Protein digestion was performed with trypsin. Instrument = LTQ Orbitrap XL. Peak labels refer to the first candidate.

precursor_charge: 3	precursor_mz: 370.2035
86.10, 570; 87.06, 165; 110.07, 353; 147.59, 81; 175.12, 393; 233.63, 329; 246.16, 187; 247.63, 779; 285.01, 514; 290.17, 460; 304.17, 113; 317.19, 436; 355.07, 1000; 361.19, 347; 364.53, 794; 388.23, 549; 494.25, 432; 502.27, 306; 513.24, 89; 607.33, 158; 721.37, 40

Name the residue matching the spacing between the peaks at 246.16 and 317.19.
The two peaks differ by 71.03; this matches alanine (A), residue mass 71.04.

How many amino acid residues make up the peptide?
Length: 10 residues.

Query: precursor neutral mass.
Multiplying (m/z − 1.00728) by 3 gives a neutral mass of 1107.589 Da.

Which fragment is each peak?
y1+ +R = 175.12, y2+ +A = 246.16, y3+ +A = 317.19, y4+ +A = 388.23, y5+ +N = 502.27, b2++ +HR = 147.59, b4+ +AE = 494.25, b4++ = 247.63, b5+ +L = 607.33, b5++ = 304.17, b6+ +N = 721.37, b6++ = 361.19, precursor-NH3+++ = 364.53, L/I immonium = 86.10, N immonium = 87.06, H immonium = 110.07

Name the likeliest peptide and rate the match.
HRAELNAAAR (prob. 99%)

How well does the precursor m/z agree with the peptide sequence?
Computed m/z 370.2039, giving -1.0 ppm error.